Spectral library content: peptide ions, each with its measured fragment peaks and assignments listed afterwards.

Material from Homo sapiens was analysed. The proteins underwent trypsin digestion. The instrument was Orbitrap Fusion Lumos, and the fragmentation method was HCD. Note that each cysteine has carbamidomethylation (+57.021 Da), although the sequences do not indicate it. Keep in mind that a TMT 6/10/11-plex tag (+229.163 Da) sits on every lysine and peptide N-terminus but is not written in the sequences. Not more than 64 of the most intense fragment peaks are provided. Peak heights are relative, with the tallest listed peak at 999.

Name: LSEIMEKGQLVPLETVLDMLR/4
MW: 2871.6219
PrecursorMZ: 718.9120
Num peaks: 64
120.080 56
169.132 42
173.128 29
175.118 92 y1
178.321 175
178.341 60
183.148 222 int. PL-CO
211.143 130 int. PL
230.169 119 whole tag
243.133 29 int. EI
261.090 29 int. ME
266.150 32
284.160 28
309.676 34
315.258 30 a1
340.187 98 int. PLE
343.254 44 b1
376.274 35
402.224 28
419.243 224 y3
423.224 74
432.312 42
441.234 37 int. PLET
487.307 47 int. EK
529.977 91
534.270 115 y4
543.345 70 int. KGQ
544.339 30
559.329 250 b3
561.355 51
576.333 33
593.827 53 y10(2+)
618.346 40 int. MEK
644.416 28 a4
645.381 181 b7(2+)
647.355 283 y5
672.409 341 b4
673.890 129 b8(2+)
675.403 94
682.400 46
723.923 222
737.420 65
737.921 999 b9(2+)
746.423 121 y6
772.460 29
780.465 195
785.468 38
793.963 32
794.464 681 b10(2+)
803.447 107 b5
829.999 110
843.998 462 b11(2+)
847.471 204 y7
885.544 50
886.542 97
932.498 34 b6
949.555 31
958.508 57 y8-H2O
976.513 244 y8
1055.604 30 b15-NH3(2+)
1089.598 114 y9
1168.644 45 y10-H2O
1169.634 51 y10-NH3
1186.651 592 y10
Probability: 0.99

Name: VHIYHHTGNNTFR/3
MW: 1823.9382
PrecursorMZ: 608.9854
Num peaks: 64
110.071 999 H immonium
120.080 57 F immonium
136.075 87 Y immonium
158.092 46 y1-NH3
175.118 198 y1
178.329 110
223.155 39 int. HI-CO
230.170 422 whole tag
233.652 45 b2(2+)
239.114 78 int. HT
247.130 50 int. HH-CO
251.150 54 int. HI
258.099 42
273.135 62
275.125 81 int. HH
301.244 109 a1
329.239 250 b1
338.181 42
376.277 114
396.205 54
426.258 58
438.306 98 a2
457.336 48
464.726 138 y8-H2O(2+)
465.226 157 y8-H2O(2+) M+1
466.300 700 b2
473.729 96 y8(2+)
487.844 138
489.359 38
495.289 40
516.340 99
543.336 39
551.391 101 a3
552.384 78
579.385 494 b3
600.367 117
600.874 206
601.353 50
603.321 125 precursor-NH3(3+)
617.421 93
672.384 46
708.347 291 y6
714.454 67 a4
729.412 56
742.450 348 b4
744.937 45
765.368 81
792.384 62
809.396 595 y7
819.386 80
842.491 45
851.515 118 a5
879.510 173 b5
928.448 40 y8-H2O
929.439 85 y8-NH3
946.456 245 y8
947.459 247 y8 M+1
988.599 81
1043.607 87
1059.636 102
1060.634 413
1063.641 224
1083.519 75 y9
1247.586 48
Probability: 0.99

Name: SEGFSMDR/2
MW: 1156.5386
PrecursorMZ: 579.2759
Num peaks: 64
110.071 138
112.087 54 R-NH3 immonium
116.070 65
120.080 110 F immonium
136.076 44
143.081 38
158.056 40
158.092 147 y1-NH3
169.133 35
173.149 37
175.102 45
175.118 999 y1
175.156 43
178.321 191
178.341 70
186.152 35
188.160 51
212.103 33
230.170 556 whole tag
244.165 41
248.180 40
255.109 37
272.172 50
273.119 170 y2-NH3
289.206 38 a1
290.145 53 y2
313.241 33
317.202 135 b1
376.275 67
404.159 60 y3-NH3
418.251 80 a2
421.185 35 y3
446.245 143 b2
487.307 48
491.190 35 y4-NH3
503.266 243 b3
508.219 43 y4
561.275 119
564.273 33
570.271 113 precursor-H2O(2+)
575.344 41
616.349 51
622.339 200 a4
631.343 35
650.334 332 b4
709.370 130 a5
712.309 273 y6
719.357 132 b5-H2O
737.366 381 b5
784.468 47
840.408 67 a6
841.349 74 y7
850.402 44 b6-H2O
868.407 106 b6
928.383 152
982.397 55
983.428 500 b7
984.406 61
985.402 91
999.416 88
1000.422 372
1001.423 406
1001.629 34
1002.429 516
Probability: 0.99